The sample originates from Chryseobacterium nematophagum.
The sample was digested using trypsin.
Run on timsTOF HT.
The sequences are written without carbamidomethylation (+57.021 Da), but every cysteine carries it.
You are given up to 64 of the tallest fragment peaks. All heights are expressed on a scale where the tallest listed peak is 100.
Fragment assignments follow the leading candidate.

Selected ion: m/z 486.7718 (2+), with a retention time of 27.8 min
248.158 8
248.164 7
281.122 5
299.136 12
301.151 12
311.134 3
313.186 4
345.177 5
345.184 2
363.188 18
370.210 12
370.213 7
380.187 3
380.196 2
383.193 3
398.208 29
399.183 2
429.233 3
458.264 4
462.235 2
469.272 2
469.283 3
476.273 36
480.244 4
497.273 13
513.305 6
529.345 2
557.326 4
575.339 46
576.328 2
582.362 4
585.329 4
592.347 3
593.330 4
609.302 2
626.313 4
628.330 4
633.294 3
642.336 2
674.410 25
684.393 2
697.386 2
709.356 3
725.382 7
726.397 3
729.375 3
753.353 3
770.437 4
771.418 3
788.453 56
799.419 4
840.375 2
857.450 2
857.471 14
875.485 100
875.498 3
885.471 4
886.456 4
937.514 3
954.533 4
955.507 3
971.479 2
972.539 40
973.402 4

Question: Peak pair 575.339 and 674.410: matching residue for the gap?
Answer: The peaks are 99.071 apart, matching valine (V) with residue mass 99.068.

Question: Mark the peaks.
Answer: 248.158 [y2 +TK]; 363.188 [y3 +D]; 476.273 [y4 +L]; 575.339 [y5 +V]; 674.410 [y6 +V]; 788.453 [y7 +N]; 875.485 [y8 +S]; 299.136 [b3 +PSN]; 398.208 [b4 +V]; 497.273 [b5 +V]; 725.382 [b7 +LD]; 345.177 [y3-H2O]; 458.264 [y4-H2O]; 557.326 [y5-H2O]; 770.437 [y7-H2O]; 857.471 [y8-H2O]; 281.122 [b3-H2O]; 380.196 [b4-H2O]; 480.244 [b5-NH3]; 592.347 [b6-H2O]; 593.330 [b6-NH3]; 370.210 [a4]; 697.386 [a7]; 972.539 [precursor]; 301.151 [internal-SNV]; 313.186 [internal-NVV]; 429.233 [internal-VLDT]

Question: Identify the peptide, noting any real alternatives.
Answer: PSNVVLDTK (0.99)

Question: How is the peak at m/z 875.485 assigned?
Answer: Assignment for m/z 875.485: y8, i.e. the last 8 residues (SNVVLDTK), charge 1+.

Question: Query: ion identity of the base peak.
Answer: For m/z 875.485, the assignment is y8: the last 8 residues (SNVVLDTK), charge 1+.

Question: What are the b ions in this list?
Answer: b3, b4, b5 and b7.

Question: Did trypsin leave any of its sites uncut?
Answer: The peptide contains none.